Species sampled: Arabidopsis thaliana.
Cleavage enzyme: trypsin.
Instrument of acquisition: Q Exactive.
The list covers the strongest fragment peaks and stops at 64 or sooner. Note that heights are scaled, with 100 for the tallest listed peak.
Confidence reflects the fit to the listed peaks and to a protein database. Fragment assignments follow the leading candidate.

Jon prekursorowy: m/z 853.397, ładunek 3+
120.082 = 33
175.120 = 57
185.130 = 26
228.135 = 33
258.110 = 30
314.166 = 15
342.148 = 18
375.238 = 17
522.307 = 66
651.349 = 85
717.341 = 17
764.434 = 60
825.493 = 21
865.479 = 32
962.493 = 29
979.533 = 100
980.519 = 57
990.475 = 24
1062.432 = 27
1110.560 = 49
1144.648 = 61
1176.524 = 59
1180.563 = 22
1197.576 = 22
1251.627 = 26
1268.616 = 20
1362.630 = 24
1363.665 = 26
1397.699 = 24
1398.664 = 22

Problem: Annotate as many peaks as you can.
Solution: y8+ at 979.533; y5+ at 651.349; y4+ at 522.307; y6+ at 764.434; y1+ at 175.120; y9+ at 1110.560; immonium F at 120.082; y7+ at 865.479; y8-NH3+ at 962.493; b10+ at 1062.432; b2+ at 185.130; y11-NH3+ at 1251.627; y12+ at 1397.699; y10-NH3+ at 1180.563; y10+ at 1197.576; y11+ at 1268.616; y3+ at 375.238; b3+ at 314.166

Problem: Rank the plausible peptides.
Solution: LAEEGFDNDAVEASMNTIEFSLR
Match confidence: firm, 99%
Other contenders: none in contention

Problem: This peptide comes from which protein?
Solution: Presequence protease 1, chloroplastic/mitochondrial (PREP1, Q9LJL3), residues 472 to 494; it is shared, with other genes numbering 3.

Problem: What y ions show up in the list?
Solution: y1, y3, y4, y5, y6, y7, y8, y9, y10, y11 and y12.